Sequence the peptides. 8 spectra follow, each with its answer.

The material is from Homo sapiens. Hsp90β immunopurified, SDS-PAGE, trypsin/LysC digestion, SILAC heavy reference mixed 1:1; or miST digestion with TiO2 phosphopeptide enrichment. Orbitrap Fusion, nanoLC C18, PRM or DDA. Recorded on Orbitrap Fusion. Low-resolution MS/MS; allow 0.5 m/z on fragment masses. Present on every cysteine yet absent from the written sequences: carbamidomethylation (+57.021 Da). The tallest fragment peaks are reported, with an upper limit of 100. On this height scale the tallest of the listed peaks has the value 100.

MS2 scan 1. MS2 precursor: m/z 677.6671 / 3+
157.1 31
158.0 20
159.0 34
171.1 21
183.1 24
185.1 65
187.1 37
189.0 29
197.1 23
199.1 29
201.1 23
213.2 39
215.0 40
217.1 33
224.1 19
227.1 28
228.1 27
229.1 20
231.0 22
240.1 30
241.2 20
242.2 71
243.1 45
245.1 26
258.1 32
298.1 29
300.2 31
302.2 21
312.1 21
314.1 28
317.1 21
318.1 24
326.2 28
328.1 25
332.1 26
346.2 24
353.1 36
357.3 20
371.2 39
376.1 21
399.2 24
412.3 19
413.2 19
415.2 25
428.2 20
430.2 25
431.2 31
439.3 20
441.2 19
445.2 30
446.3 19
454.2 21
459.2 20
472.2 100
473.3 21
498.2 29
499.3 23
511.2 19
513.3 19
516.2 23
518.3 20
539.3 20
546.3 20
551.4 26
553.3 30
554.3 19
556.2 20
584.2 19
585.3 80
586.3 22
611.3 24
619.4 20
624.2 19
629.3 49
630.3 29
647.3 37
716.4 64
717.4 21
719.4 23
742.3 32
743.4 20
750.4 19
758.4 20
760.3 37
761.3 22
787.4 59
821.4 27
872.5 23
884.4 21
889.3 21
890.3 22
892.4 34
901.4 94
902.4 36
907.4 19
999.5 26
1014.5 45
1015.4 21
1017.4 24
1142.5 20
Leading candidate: MGLEDTLEQLNAMITESK[Label:13C(6)15N(2)]
Probability: 99%
Close rivals: n/a
Ions assigned: 472.2 -> y4, 901.4 -> y8, 585.3 -> y5, 242.2 -> y2, 716.4 -> y6, 787.4 -> y7, 629.3 -> b6-H2O, 1014.5 -> y9, 371.2 -> y3, 647.3 -> b6, 760.3 -> b7, 902.4 -> y8 isotope, 742.3 -> b7-H2O, 431.2 -> b4, 189.0 -> b2, 1017.4 -> b9, 761.3 -> b7 isotope, 586.3 -> y5 isotope, 171.1 -> b2-H2O, 1015.4 -> y9 isotope, 884.4 -> y8-NH3, 717.4 -> y6 isotope, 454.2 -> y4-H2O, 889.3 -> b8, 302.2 -> b3, 473.3 -> y4 isotope, 1142.5 -> y10, 546.3 -> b5, 413.2 -> b4-H2O, 224.1 -> y2-H2O

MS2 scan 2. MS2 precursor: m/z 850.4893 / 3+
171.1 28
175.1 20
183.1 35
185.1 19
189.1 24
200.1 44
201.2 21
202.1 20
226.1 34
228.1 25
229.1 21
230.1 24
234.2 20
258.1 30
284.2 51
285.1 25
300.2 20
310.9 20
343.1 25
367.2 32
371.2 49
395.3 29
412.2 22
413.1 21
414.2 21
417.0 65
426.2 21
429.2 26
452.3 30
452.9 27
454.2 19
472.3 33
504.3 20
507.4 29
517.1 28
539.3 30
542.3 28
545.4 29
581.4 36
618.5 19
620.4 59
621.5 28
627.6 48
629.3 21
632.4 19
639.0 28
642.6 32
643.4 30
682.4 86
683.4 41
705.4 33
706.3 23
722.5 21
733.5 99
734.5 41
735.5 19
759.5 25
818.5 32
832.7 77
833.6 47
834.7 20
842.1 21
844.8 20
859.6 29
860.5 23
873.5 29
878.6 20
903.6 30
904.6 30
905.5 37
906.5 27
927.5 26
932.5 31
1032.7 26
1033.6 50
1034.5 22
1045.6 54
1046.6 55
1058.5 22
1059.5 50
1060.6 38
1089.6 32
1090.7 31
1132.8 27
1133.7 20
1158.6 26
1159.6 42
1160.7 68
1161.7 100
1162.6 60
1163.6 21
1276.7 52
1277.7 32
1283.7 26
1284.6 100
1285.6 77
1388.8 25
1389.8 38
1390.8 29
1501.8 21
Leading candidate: R[Label:13C(6)15N(4)]LNIIIVAEGAIDTQNK[Label:13C(6)15N(2)]PITSEK[Label:13C(6)15N(2)]
Probability: 99%
Close rivals: n/a
Ions assigned: 1161.7 -> y10, 733.5 -> b6, 682.4 -> y6, 832.7 -> b7, 1160.7 -> b11, 417.0 -> b7++, 1162.6 -> y10 isotope, 620.4 -> b5, 1276.7 -> y11, 284.2 -> y2, 371.2 -> y3, 833.6 -> b7 isotope, 683.4 -> y6 isotope, 734.5 -> b6 isotope, 1389.8 -> y12, 472.3 -> y4, 1089.6 -> b10, 818.5 -> y7, 367.2 -> b6++, 1277.7 -> y11 isotope, 932.5 -> y8, 903.6 -> b8, 452.3 -> b8++, 545.4 -> b10++, 859.6 -> y16++, 507.4 -> b4, 1390.8 -> y12 isotope, 621.5 -> b5 isotope, 639.0 -> y11++, 517.1 -> b9++, 1032.7 -> b9, 759.5 -> y14++, 1388.8 -> b13, 310.9 -> b5++, 844.8 -> prec-H2O+++

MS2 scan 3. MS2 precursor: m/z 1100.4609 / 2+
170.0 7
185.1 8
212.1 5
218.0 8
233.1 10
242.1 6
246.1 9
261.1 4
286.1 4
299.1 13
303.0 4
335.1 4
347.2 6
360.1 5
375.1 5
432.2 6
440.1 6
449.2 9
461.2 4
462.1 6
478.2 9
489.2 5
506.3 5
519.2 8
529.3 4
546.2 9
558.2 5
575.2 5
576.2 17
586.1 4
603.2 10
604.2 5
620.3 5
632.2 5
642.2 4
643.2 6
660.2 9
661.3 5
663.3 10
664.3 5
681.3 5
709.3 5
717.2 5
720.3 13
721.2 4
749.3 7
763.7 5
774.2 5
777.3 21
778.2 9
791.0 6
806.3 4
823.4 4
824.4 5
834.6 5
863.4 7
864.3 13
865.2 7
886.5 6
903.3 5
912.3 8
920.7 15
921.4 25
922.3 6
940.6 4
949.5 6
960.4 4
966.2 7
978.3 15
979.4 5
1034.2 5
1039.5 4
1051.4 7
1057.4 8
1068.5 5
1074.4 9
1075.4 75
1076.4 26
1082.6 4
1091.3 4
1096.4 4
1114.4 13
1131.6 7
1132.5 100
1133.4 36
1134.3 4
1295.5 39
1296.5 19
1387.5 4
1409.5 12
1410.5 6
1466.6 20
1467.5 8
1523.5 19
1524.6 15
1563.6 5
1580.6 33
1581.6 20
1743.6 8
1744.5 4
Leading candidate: NMGGPYGGGNYGPGGSGGSGGYGGR[Label:13C(6)15N(4)]
Probability: 99%
Close rivals: n/a
Ions assigned: 1132.5 -> y14, 1075.4 -> y13, 1295.5 -> y15, 1133.4 -> y14 isotope, 1580.6 -> y19, 1076.4 -> y13 isotope, 921.4 -> y11, 777.3 -> y9, 1466.6 -> y17, 1581.6 -> y19 isotope, 1523.5 -> y18, 1296.5 -> y15 isotope, 576.2 -> y6, 978.3 -> y12, 1524.6 -> y18 isotope, 864.3 -> y10, 720.3 -> y8, 299.1 -> y3, 1114.4 -> y14-H2O, 1409.5 -> y16, 663.3 -> y7, 603.2 -> b6-NH3, 246.1 -> b2, 778.2 -> y9 isotope, 660.2 -> b7-NH3, 1743.6 -> y20, 218.0 -> a2, 1057.4 -> y13-H2O, 1467.5 -> y17 isotope, 185.1 -> y1, 519.2 -> y5, 865.2 -> y10 isotope, 1051.4 -> b11-NH3, 242.1 -> y2, 791.0 -> y19++, 922.3 -> y11 isotope, 462.1 -> y4, 1410.5 -> y16 isotope, 949.5 -> y22++, 440.1 -> b5-NH3, 903.3 -> y11-H2O, 1563.6 -> y19-NH3, 360.1 -> b4, 620.3 -> b6, 1068.5 -> b11, 717.2 -> b8-NH3, 604.2 -> b6-NH3 isotope, 664.3 -> y7 isotope, 774.2 -> b9-NH3, 979.4 -> y12 isotope, 286.1 -> b3-NH3, 721.2 -> y8 isotope, 960.4 -> y12-H2O, 303.0 -> b3, 1744.5 -> y20 isotope

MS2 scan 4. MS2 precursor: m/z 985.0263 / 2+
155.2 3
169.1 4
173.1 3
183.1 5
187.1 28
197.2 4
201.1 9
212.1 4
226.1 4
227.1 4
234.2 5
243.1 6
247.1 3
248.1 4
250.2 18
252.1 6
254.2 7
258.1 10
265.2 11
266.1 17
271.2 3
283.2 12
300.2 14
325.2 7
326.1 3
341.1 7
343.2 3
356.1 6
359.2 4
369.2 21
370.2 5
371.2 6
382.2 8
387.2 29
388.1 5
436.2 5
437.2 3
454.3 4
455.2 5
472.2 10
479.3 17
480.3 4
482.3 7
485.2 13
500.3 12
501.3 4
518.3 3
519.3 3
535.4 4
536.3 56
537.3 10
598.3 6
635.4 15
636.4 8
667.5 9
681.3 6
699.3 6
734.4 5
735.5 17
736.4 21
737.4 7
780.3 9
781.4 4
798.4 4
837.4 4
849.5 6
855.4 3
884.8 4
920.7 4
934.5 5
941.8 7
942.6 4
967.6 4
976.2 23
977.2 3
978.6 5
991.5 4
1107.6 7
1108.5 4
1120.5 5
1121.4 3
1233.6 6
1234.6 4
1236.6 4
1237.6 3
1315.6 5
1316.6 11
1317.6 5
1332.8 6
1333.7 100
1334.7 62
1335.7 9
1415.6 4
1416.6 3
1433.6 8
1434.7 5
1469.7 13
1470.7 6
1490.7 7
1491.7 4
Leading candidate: EAGELK[Label:13C(6)15N(2)]PEEEITVGPVQK[Label:13C(6)15N(2)]
Probability: 99%
Close rivals: n/a
Ions assigned: 1333.7 -> y12, 536.3 -> y5, 387.2 -> b4, 976.2 -> prec-H2O++, 369.2 -> b4-H2O, 736.4 -> y7, 479.3 -> y4, 266.1 -> y2-NH3, 735.5 -> y13++, 635.4 -> y6, 1469.7 -> y13, 500.3 -> b5, 283.2 -> y2, 265.2 -> y2-H2O, 1316.6 -> b12-H2O, 258.1 -> b3, 472.2 -> a5, 537.3 -> y5 isotope, 667.5 -> y12++, 201.1 -> b2, 636.4 -> b6, 382.2 -> y3, 1433.6 -> b13, 1107.6 -> y10, 482.3 -> b5-H2O, 737.4 -> y7 isotope, 1490.7 -> b14, 1470.7 -> y13 isotope, 1233.6 -> b11, 849.5 -> y8, 978.6 -> y9, 1434.7 -> b13 isotope, 370.2 -> b4-H2O isotope, 388.1 -> b4 isotope, 1315.6 -> y12-H2O, 1120.5 -> b10, 183.1 -> b2-H2O, 501.3 -> b5 isotope, 359.2 -> a4, 1415.6 -> b13-H2O, 991.5 -> b9, 1234.6 -> b11 isotope, 1108.5 -> y10 isotope, 1236.6 -> y11, 1491.7 -> b14 isotope, 480.3 -> y4 isotope, 519.3 -> y5-NH3, 155.2 -> y1, 518.3 -> y5-H2O, 1121.4 -> b10 isotope, 173.1 -> a2, 1237.6 -> y11 isotope

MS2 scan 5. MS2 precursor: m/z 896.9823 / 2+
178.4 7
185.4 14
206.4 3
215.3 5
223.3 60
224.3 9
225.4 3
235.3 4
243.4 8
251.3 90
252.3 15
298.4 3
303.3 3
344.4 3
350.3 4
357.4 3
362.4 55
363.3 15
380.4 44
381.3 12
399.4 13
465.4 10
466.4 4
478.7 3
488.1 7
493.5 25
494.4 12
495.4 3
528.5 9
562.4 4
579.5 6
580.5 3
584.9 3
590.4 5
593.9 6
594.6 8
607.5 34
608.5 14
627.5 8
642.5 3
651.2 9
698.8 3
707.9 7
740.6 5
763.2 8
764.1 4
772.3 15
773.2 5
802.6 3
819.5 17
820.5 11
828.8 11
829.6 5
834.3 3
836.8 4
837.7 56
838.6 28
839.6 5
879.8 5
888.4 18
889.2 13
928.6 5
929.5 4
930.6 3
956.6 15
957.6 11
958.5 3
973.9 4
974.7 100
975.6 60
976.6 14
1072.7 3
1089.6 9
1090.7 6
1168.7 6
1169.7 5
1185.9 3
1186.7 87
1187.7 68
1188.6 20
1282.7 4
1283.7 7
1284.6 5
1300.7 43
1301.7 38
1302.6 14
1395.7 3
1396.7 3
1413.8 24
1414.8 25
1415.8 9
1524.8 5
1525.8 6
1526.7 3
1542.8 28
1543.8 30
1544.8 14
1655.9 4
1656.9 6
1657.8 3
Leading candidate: HLEINPDHPIVETLR[Label:13C(6)15N(4)]
Probability: 99%
Close rivals: n/a
Ions assigned: 974.7 -> y8, 251.3 -> b2, 1186.7 -> y10, 1187.7 -> y10 isotope, 975.6 -> y8 isotope, 223.3 -> a2, 837.7 -> y7, 362.4 -> b3-H2O, 380.4 -> b3, 1300.7 -> y11, 1301.7 -> y11 isotope, 607.5 -> b5, 1543.8 -> y13 isotope, 838.6 -> y7 isotope, 1542.8 -> y13, 1414.8 -> y12 isotope, 493.5 -> b4, 1413.8 -> y12, 888.4 -> prec-H2O++, 819.5 -> b7, 956.6 -> b8, 363.3 -> b3-H2O isotope, 772.3 -> y13++, 608.5 -> b5 isotope, 185.4 -> y1, 399.4 -> y3, 828.8 -> y14++, 820.5 -> b7 isotope, 957.6 -> b8 isotope, 465.4 -> a4, 528.5 -> y4, 1089.6 -> y9, 651.2 -> y11++, 627.5 -> y5, 1283.7 -> y11-NH3, 593.9 -> y10++, 579.5 -> a5, 1090.7 -> y9 isotope, 1168.7 -> y10-H2O, 1284.6 -> y11-NH3 isotope, 928.6 -> a8, 590.4 -> b5-NH3, 740.6 -> y6, 298.4 -> y2, 802.6 -> b7-NH3, 1072.7 -> y9-NH3

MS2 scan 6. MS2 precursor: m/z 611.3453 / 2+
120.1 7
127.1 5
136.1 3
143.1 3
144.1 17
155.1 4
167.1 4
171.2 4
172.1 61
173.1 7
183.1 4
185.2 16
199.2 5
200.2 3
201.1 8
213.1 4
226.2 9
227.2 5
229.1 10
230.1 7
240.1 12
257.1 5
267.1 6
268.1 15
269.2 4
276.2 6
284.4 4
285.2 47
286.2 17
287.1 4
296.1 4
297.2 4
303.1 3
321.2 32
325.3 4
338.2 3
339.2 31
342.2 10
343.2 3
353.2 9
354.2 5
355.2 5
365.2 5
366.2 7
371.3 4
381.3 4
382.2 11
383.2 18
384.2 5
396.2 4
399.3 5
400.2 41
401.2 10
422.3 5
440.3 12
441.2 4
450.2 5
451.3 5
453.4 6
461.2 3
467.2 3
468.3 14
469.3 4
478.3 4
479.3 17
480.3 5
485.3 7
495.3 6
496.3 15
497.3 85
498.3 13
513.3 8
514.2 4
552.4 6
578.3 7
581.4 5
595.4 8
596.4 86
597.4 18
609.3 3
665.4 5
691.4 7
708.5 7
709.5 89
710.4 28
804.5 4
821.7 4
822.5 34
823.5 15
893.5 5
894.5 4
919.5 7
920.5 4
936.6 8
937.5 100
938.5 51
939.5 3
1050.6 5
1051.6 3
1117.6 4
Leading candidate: NGIDILVGTPGR[Label:13C(6)15N(4)]
Probability: 99%
Close rivals: n/a
Ions assigned: 937.5 -> y9, 709.5 -> y7, 596.4 -> y6, 497.3 -> y5, 172.1 -> b2, 938.5 -> y9 isotope, 285.2 -> b3, 400.2 -> b4, 822.5 -> y8, 321.2 -> y3-H2O, 339.2 -> y3, 710.4 -> y7 isotope, 597.4 -> y6 isotope, 383.2 -> b4-NH3, 144.1 -> a2, 479.3 -> y5-H2O, 185.2 -> y1, 268.1 -> b3-NH3, 823.5 -> y8 isotope, 496.3 -> b5-NH3, 498.3 -> y5 isotope, 440.3 -> y4, 382.2 -> b4-H2O, 401.2 -> b4 isotope, 513.3 -> b5, 485.3 -> a5, 708.5 -> b7-NH3, 578.3 -> y6-H2O, 691.4 -> y7-H2O, 919.5 -> y9-H2O, 495.3 -> b5-H2O, 267.1 -> b3-H2O, 422.3 -> y4-H2O, 1050.6 -> y10, 257.1 -> a3, 384.2 -> b4-NH3 isotope, 167.1 -> y1-H2O, 441.2 -> y4 isotope, 804.5 -> y8-H2O, 155.1 -> b2-NH3, 514.2 -> b5 isotope, 1051.6 -> y10 isotope, 609.3 -> b6-NH3

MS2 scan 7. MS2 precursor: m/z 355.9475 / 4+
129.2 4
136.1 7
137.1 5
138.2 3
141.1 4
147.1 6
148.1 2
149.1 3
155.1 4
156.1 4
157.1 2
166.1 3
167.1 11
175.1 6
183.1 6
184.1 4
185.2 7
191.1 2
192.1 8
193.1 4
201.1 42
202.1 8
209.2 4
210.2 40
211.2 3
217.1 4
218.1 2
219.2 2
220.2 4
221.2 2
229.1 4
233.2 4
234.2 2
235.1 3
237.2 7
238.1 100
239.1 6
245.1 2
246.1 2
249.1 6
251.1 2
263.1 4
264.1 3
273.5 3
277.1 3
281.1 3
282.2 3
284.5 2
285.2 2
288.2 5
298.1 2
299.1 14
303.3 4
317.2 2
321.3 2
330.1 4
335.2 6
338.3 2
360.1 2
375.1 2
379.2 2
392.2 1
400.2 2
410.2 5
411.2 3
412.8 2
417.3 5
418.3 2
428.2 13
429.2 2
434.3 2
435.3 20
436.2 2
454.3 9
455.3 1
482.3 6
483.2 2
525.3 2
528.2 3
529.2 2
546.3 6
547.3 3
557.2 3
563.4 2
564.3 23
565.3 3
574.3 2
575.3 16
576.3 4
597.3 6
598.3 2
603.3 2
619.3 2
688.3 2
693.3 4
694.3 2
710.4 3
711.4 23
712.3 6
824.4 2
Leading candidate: R[Label:13C(6)15N(4)]APFDLFENR[Label:13C(6)15N(4)]K[Label:13C(6)15N(2)]
Probability: 99%
Close rivals: n/a
Ions assigned: 238.1 -> b2, 210.2 -> a2, 711.4 -> y5, 564.3 -> y4, 435.3 -> y3, 299.1 -> b5++, 454.3 -> a4, 546.3 -> y4-H2O, 712.3 -> y5 isotope, 482.3 -> b4, 597.3 -> b5, 335.2 -> b3, 155.1 -> y1, 220.2 -> b2-H2O, 565.3 -> y4 isotope, 710.4 -> b6, 598.3 -> b5 isotope, 317.2 -> b3-H2O, 321.3 -> y2, 436.2 -> y3 isotope, 483.2 -> b4 isotope

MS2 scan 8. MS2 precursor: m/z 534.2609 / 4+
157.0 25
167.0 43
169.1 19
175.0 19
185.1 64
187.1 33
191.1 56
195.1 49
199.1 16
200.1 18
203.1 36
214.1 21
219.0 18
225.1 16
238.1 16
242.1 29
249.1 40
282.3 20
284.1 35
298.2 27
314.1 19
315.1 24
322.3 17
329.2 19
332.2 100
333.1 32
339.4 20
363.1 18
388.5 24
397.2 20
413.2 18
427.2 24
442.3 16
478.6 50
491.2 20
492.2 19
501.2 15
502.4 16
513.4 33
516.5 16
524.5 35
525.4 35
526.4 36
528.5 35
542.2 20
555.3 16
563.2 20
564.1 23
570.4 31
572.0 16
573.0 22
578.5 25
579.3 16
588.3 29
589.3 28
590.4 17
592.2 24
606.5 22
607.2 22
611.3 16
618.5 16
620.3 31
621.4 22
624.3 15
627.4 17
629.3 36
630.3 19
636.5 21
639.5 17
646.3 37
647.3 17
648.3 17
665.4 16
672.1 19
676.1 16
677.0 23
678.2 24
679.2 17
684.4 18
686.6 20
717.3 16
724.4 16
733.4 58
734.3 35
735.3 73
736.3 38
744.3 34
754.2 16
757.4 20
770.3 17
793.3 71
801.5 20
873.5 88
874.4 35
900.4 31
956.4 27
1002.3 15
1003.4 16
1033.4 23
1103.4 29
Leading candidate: SMVNTK[Label:13C(6)15N(2)]PEK[Label:13C(6)15N(2)]TEEDSEEVR[Label:13C(6)15N(4)]
Probability: 99%
Close rivals: n/a
Ions assigned: 873.5 -> y7, 185.1 -> y1, 733.4 -> y12++, 191.1 -> a2, 629.3 -> y5, 284.1 -> y2, 874.4 -> y7 isotope, 744.3 -> y6, 620.3 -> y10++, 1103.4 -> y9, 801.5 -> y13++, 542.2 -> y4, 630.3 -> y5 isotope, 413.2 -> y3, 219.0 -> b2, 516.5 -> b9++, 611.3 -> y5-H2O or y10-H2O++, 1002.3 -> y8